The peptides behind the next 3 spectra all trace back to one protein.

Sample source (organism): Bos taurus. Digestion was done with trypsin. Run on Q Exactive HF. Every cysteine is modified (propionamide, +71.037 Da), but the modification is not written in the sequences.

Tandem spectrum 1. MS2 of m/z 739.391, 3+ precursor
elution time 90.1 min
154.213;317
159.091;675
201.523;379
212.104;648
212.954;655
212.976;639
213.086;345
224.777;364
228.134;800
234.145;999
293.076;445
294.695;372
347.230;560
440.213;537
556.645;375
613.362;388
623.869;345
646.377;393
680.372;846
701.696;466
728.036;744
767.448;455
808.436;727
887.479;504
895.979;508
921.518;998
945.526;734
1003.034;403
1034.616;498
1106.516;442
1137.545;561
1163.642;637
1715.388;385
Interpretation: NPDVQEEIKEIIQFWLSK
Match confidence: very strong, 99%
Assignments:
234.145  y2
347.230  y3
680.372  y5
808.436  y6
921.518  y7
1034.616  y8
1163.642  y9
646.377  y10^2
767.448  y12^2
895.979  y14^2
945.526  y15^2
1003.034  y16^2
212.104  b2
887.479  y14-NH3^2
213.086  internal-PD
228.134  internal-VQ
440.213  internal-PDVQ
159.091  Imm-W

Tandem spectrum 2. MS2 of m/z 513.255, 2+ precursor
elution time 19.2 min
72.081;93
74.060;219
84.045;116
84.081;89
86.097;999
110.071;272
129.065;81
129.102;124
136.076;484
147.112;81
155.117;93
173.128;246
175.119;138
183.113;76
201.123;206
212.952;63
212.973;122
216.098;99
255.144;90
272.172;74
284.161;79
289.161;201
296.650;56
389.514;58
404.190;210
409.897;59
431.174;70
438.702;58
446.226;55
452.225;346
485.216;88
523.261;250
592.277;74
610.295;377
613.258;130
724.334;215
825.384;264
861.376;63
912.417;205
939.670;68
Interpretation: LSTNSAYGGR
Match confidence: very strong, 99%
Assignments:
175.119  y1
289.161  y3
452.225  y4
523.261  y5
610.295  y6
724.334  y7
825.384  y8
912.417  y9
201.123  b2
592.277  y6-H2O
404.190  y8-H2O^2
183.113  b2-H2O
284.161  b3-H2O
173.128  a2
216.098  internal-TN
74.060  Imm-T
86.097  Imm-L/I
136.076  Imm-Y

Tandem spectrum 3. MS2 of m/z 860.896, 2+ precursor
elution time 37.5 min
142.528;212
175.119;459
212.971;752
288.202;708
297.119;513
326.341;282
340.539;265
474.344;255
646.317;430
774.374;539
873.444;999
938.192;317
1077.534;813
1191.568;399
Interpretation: EGQTNNGFVQNEDIR
Match confidence: very strong, 99%
Assignments:
175.119  y1
288.202  y2
646.317  y5
774.374  y6
873.444  y7
1077.534  y9
1191.568  y10
297.119  b3-H2O

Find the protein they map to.
Amino acid transporter heavy chain SLC3A1 (SLC3A1, Q3SZF7).

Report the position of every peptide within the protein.
EGQTNNGFVQNEDIR (17-31), NPDVQEEIKEIIQFWLSK (289-306), LSTNSAYGGR (622-631).

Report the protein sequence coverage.
Residue count: 43 covered of 685 total (6%).